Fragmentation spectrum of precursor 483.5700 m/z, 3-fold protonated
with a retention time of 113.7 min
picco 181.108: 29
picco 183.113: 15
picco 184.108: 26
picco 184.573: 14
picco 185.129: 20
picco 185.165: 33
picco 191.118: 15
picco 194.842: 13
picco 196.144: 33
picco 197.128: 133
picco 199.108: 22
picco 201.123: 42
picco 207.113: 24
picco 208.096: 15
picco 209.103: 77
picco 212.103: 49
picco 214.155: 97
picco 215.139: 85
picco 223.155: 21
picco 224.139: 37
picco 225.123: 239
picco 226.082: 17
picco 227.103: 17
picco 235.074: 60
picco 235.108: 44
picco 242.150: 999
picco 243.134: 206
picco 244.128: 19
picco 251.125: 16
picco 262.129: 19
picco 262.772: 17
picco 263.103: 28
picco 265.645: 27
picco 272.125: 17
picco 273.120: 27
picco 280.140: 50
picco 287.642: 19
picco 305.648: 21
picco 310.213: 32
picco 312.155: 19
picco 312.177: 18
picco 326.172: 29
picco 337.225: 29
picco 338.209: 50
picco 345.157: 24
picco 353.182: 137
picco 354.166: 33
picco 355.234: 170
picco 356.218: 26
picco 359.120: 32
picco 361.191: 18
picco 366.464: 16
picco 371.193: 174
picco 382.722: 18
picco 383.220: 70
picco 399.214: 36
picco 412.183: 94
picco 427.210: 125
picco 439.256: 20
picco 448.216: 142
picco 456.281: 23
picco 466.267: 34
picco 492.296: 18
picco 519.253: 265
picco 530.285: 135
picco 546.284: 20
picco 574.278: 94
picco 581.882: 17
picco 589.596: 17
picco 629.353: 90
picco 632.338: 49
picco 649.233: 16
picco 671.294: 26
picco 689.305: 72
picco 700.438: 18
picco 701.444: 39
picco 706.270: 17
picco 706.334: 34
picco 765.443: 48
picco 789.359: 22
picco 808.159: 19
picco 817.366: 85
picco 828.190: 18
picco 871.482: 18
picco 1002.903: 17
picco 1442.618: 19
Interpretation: HAAFFDQLAGTDR (confidence 99%)
Molecular formula: C64H93N19O20 | Precursor mass error: +2.6 ppm | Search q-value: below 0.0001 | Protein: DUF1343 domain-containing protein (CT0970, Q8KDS5) | Location: 369-381 | Organism: Chlorobaculum tepidum | Observed mass: 1447.688 Da
Annotation: 242.150 [internal LAG], 519.253 [y5+], 448.216 [y4+], 427.210 [b4+], 574.278 [b5+], 817.366 [b7+], 209.103 [b2+], 689.305 [b6+], 280.140 [b3+], 632.338 [y6+], 399.214 [a4+], 181.108 [a2+], 273.120 [y2-NH3+], 671.294 [b6-H2O+], 345.157 [b6++], 546.284 [a5+], 287.642 [b5++], 262.129 [b3-H2O+], 251.125 [y5-H2O++]
Probable second peptide in the scan: SM[+15.9949]INDELVFAHR (3+), giving 235.074 [b2+], 312.177 [y2+], 530.285 [y4+], 629.353 [y5+], 706.270 [b6+], 871.482 [y7+]

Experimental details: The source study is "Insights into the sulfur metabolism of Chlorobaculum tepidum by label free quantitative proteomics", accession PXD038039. The analysed material came from Chlorobaculum tepidum TLS. Sample details: material: whole cell lysate; time: 40 hours post incubation. Proteolysis: trypsin. The data were collected using HCD fragmentation.